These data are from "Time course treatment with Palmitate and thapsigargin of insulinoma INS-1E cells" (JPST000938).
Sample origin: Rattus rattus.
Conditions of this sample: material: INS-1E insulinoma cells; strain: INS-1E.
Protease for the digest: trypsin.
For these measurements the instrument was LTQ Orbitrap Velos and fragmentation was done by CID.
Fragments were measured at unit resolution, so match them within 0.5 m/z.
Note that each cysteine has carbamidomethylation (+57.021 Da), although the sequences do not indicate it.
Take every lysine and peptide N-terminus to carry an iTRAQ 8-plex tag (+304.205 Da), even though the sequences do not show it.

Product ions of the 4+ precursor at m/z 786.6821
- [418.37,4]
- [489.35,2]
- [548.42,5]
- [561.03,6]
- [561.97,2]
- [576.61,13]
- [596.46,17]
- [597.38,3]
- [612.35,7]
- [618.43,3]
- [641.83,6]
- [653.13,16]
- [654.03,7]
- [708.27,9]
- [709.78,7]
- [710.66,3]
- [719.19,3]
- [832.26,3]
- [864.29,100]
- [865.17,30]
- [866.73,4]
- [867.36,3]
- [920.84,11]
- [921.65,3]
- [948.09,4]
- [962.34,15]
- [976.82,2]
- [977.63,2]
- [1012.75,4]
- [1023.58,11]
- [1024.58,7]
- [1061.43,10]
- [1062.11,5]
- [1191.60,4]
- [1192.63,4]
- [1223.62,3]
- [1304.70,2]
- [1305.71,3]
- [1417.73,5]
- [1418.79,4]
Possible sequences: {"LAEM(ox)EEPALLPGENIKDM(ox)AK": "90%"}
Modifications: oxidation on M4 and oxidation on M18; Chemical formula: C116[13C]21H231N32[15N]3O43S2; Precursor mass error: -0.9 ppm; Explained intensity: 60%; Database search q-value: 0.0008; Protein match: Phosphatidylinositol-3,5-bisphosphate 3-phosphatase MTMR2 (Mtmr2, A6JN73); Position in protein: 70-89; Residues the ladder does not order: M4-E6, P11-K20
Labelled peaks:
418.37 b1
489.35 b2
576.61 y10^3
596.46 b8^2
618.43 b3
653.13 b9^2
864.29 y10^2
920.84 y11^2
1012.75 y13^2
1023.58 b6
1024.58 b6+i
1061.43 y14^2
1191.60 b8
1304.70 b9
1417.73 b10
1418.79 b10+i